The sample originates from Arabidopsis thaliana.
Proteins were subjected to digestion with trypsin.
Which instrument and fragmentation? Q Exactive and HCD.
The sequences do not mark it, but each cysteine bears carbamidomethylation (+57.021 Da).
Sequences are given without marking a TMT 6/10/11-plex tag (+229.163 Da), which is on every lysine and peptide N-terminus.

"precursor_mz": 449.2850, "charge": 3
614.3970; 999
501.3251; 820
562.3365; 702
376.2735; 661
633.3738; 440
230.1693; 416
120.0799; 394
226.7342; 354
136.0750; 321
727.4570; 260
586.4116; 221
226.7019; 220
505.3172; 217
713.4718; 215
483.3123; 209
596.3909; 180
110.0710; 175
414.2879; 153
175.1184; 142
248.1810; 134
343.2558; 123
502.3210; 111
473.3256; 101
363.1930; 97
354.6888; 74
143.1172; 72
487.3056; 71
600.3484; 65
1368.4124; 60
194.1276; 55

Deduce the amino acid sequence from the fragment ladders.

Since the precursor at m/z 449.2850 has charge 3+, its neutral mass is 1344.833 Da.

y ions read from the C-terminal end; the starting point is water plus a proton (19.018):
y1 376.2735: +357.2557 = K(+229.16)
y2 505.3172: +129.0437 = E
y3 562.3365: +57.0193 = G
y4 633.3738: +71.0373 = A
MH+ - last y ion: 712.47 = an open gap

Beginning at a proton (1.007), read the b ions from the N-terminus:
b1 343.2558: +342.2485 = L/I with the terminal +229.16
b2 414.2879: +71.0321 = A
b3 501.3251: +87.0372 = S
b4 614.3970: +113.0719 = L/I
b5 713.4718: +99.0748 = V

matched_peptide = LASIVAGEK; calculated_mass = 1344.838 Da. Note that the steps do not separate L from I.

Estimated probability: 99%
Fragment matches: 230.17 -> tag ion | 343.26 -> b1 | 376.27 -> y1 | 414.29 -> b2 | 473.33 -> a3 | 483.31 -> b3-H2O | 487.31 -> y2-H2O | 501.33 -> b3 | 502.32 -> b3 iso1 | 505.32 -> y2 | 562.34 -> y3 | 586.41 -> a4 | 596.39 -> b4-H2O | 614.40 -> b4 | 633.37 -> y4 | 713.47 -> b5